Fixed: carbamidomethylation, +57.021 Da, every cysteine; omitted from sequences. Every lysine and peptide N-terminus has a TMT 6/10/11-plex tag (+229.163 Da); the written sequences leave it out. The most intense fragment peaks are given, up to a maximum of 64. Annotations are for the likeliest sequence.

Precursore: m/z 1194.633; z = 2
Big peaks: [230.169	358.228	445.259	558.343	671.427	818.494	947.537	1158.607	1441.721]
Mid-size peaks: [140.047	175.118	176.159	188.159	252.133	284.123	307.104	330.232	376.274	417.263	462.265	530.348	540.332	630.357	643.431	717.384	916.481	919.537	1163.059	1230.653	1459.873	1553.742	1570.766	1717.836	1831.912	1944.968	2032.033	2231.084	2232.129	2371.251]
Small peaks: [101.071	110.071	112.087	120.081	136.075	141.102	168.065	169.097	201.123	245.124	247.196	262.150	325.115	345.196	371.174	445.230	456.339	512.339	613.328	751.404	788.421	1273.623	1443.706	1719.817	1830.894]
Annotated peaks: 175.118 y1+ +R; 262.150 y2+ +S; 462.265 y4+ +TV; 630.357 y6+ +PA; 717.384 y7+ +S; 788.421 y8+ +A; 916.481 y9+ +Q; 1158.607 y11+ +LE; 1273.623 y12+ +D; 1441.721 y14+ +PA; 1570.766 y15+ +E; 1717.836 y16+ +F; 358.228 b1+ +Q; 445.259 b2+ +S; 558.343 b3+ +L; 671.427 b4+ +I; 818.494 b5+ +F; 947.537 b6+ +E; 1230.653 b9+ +PAD; 245.124 y2-NH3+; 613.328 y6-NH3+; 1553.742 y15-NH3+; 540.332 b3-H2O+; 330.232 a1+; 417.263 a2+; 530.348 a3+; 643.431 a4+; 919.537 a6+; 141.102 int(PA-CO); 169.097 int(PA); 201.123 int(SL); 284.123 int(PAD); 101.071 immonium Q; 112.087 immonium R-NH3; 120.081 immonium F; 230.169 tag ion
Call: QSLIFEPADLEQASPATVSR
Probability: 99%
Mods: only the fixed ones
Calculated mass: 2387.2535 Da
Bonds covered: 15 of 19
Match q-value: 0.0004
From protein: Dynein axonemal heavy chain 7 (NEMVEDRAFT_v1g246369, A7SNG1)
Organism: Nematostella vectensis
Measured neutral mass: 2387.251 Da
Stretches of unproven order: P7-A8, L10-E11, P15-A16, T17-V18

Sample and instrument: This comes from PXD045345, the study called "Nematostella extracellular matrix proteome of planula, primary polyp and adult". Taxon: Nematostella vectensis. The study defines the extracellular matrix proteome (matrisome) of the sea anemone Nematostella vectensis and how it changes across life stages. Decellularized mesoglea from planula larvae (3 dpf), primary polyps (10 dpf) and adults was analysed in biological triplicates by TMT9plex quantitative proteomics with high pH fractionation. Recorded for this sample: material: decellularized mesoglea (extracellular matrix). Proteolytic enzyme: trypsin. The instrument in this experiment was Q Exactive.